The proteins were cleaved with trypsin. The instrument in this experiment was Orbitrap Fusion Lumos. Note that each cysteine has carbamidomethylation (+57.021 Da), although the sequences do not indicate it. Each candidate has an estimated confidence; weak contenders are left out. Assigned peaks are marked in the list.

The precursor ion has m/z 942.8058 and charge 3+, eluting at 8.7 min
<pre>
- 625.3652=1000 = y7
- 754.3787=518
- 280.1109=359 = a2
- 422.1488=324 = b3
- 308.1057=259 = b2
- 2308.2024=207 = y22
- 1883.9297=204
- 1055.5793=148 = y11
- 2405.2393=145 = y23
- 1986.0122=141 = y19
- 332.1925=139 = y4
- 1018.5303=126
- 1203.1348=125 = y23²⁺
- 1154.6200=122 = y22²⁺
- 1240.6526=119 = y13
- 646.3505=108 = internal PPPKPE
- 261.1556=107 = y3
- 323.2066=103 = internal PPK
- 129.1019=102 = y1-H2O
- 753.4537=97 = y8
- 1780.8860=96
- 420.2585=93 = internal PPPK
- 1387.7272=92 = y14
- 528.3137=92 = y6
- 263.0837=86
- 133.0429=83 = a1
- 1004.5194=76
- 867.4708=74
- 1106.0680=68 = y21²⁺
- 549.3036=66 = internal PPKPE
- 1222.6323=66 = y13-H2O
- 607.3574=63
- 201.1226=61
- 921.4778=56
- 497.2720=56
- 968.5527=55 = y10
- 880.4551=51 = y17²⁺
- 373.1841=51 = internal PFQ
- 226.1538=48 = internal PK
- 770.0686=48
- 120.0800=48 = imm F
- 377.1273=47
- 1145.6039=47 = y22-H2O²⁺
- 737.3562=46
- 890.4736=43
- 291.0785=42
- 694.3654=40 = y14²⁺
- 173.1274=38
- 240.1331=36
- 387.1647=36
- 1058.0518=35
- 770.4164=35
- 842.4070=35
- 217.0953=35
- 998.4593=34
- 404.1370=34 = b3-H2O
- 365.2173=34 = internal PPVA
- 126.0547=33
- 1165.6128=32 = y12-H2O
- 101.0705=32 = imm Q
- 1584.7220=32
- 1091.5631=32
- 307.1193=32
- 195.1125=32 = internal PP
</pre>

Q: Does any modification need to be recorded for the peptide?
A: The answer is no.

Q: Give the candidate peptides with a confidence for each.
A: CFNPPPKPEPFQFGQSSQKPPVAGGK [secure]